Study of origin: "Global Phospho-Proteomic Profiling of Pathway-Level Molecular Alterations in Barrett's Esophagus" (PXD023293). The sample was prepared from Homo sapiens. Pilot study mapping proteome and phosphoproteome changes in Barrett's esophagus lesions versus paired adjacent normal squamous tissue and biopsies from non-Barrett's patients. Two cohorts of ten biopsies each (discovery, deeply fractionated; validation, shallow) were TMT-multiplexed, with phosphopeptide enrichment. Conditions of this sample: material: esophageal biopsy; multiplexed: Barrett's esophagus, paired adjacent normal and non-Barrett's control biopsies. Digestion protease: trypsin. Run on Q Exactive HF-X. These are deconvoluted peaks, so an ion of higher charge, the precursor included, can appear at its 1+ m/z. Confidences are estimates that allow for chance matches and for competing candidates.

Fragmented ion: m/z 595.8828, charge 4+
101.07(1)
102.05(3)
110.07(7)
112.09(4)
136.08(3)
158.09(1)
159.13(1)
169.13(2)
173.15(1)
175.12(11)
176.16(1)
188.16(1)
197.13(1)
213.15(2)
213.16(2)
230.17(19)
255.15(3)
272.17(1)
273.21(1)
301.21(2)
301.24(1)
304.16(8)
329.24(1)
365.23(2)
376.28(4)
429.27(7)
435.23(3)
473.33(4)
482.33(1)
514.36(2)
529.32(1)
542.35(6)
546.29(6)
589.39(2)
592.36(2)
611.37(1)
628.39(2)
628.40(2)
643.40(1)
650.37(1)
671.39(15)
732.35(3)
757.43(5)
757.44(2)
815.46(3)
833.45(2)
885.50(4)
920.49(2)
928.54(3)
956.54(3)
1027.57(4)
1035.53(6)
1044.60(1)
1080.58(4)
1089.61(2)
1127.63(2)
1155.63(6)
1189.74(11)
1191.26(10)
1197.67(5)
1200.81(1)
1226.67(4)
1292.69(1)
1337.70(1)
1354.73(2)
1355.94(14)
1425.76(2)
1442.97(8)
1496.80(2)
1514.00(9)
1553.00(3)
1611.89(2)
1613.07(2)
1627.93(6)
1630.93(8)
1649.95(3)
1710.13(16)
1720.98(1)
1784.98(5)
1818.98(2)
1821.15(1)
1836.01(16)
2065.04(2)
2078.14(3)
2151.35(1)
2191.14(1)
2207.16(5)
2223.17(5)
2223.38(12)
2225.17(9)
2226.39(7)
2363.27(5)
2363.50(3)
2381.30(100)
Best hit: [+229.1629]-AQLEPVASPAK[+229.1629]K[+229.1629]PK[+229.1629]
Match confidence: 0.99
Modifications: a TMT 6/10/11-plex tag on the N-terminus, a TMT 6/10/11-plex tag on K11, a TMT 6/10/11-plex tag on K12 and a TMT 6/10/11-plex tag on K14; Molecular formula: C98[13C]16H194N22[15N]4O27; Monoisotopic mass: 2379.5025 Da; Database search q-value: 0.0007; Species: Homo sapiens; Neutral mass: 2379.502 Da
Matched peaks: 101.07 (imm(Q)); 102.05 (imm(E)); 230.17 (whole tag); 273.21 (a1); 301.21 (b1); 376.28 (y1); 429.27 (b2); 473.33 (y2); 514.36 (a3); 542.35 (b3); 643.40 (a4); 671.39 (b4); 1355.94 (y6); 1442.97 (y7); 1514.00 (y8); 1613.07 (y9); 1710.13 (y10); 1821.15 (y11-H2O)